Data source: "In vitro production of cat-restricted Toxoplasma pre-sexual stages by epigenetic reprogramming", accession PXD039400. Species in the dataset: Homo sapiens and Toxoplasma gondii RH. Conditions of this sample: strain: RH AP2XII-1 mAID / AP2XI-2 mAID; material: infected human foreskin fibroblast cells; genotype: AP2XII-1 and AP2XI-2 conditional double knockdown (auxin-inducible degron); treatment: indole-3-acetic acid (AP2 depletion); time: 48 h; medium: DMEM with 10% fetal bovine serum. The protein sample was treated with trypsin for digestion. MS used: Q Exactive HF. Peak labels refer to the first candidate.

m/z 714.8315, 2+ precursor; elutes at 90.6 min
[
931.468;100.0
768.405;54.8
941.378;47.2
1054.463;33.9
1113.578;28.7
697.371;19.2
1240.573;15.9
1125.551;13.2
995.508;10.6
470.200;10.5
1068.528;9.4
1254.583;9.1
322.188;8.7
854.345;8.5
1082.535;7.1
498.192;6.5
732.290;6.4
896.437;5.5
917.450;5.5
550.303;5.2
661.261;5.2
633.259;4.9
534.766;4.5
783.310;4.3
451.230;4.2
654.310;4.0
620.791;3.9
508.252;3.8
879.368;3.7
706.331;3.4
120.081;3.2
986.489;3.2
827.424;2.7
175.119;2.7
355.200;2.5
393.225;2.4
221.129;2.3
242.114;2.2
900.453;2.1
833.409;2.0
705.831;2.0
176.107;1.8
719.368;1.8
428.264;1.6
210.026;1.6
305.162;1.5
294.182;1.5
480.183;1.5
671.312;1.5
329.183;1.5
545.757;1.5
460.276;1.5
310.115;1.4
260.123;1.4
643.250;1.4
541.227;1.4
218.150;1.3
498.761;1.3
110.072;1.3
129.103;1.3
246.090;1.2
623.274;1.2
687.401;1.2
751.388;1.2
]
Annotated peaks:
931.47 y7
768.41 y6
697.37 y5
1240.57 y10
1125.55 y9
470.20 a5
1068.53 y8
322.19 y2
498.19 b5
732.29 b7
550.30 y4
661.26 b6
534.77 y8(2+)
451.23 y3
620.79 y10(2+)
879.37 b8
706.33 parent-H2O(2+)+i
120.08 imm. F
175.12 y1
705.83 parent-H2O(2+)
305.16 y2-NH3
480.18 b5-H2O
671.31 y11(2+)
310.12 DGH internal
643.25 b6-H2O
110.07 imm. H
Peptide matches: {"STDGHYAFVEFR": "99%"}
Modified residues: none
Elemental formula: C65H89N17O20
Intensity explained: 57%
Backbone bonds with an ion: 11 of 11
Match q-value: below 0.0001
Neutral mass: 1427.648 Da
Stretches of unproven order: none